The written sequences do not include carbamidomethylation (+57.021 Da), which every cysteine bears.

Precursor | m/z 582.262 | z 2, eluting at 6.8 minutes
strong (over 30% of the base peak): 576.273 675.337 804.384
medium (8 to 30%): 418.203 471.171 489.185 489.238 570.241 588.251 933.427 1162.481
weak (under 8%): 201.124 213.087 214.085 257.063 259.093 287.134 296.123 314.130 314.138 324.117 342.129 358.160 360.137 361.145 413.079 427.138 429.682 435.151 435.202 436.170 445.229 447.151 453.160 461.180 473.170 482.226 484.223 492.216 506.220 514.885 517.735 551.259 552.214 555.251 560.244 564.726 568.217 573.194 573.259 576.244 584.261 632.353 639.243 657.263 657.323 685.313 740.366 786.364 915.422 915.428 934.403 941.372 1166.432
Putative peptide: ETEEVSANER
Certainty: confident, 99%
PTMs: none
Monoisotopic mass: 1162.5102 Da
Matched intensity: 75%
Cleavages seen: 7 of 9
Taxon: Saccharomyces cerevisiae
Observed mass: 1162.509 Da
Peaks accounted for: {"y(3)": 418.203, "y(4)": 489.238, "y(5)": 576.273, "y(6)": 675.337, "y(7)": 804.384, "y(8)": 933.427, "y(9)^2+": 517.735, "b(3)": 360.137, "b(4)": 489.185, "b(5)": 588.251, "y(2)-NH3": 287.134, "y(6)-H2O": 657.323, "y(7)-H2O": 786.364, "y(8)-H2O": 915.422, "b(2)-H2O": 213.087, "b(3)-H2O": 342.129, "b(4)-H2O": 471.171, "b(5)-H2O": 570.241, "b(6)-H2O": 657.263, "precursor-H2O^2+": 573.259, "int(EE)": 259.093, "int(EEV)": 358.160}

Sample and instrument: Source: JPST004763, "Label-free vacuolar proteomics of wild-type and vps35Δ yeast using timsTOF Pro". The sample analysed here came from Saccharomyces cerevisiae. Vacuoles were isolated from wild-type and vps35 deletion Saccharomyces cerevisiae grown to stationary phase and analysed by label-free proteomics. The aim was to identify retromer cargoes that accumulate in vacuoles when the retromer subunit Vps35 is missing. Sample conditions: strain: BY4741; material: isolated vacuoles; genotype: vps35 deletion; time: stationary phase. Proteins were proteolysed with trypsin. The instrument used was timsTOF Pro.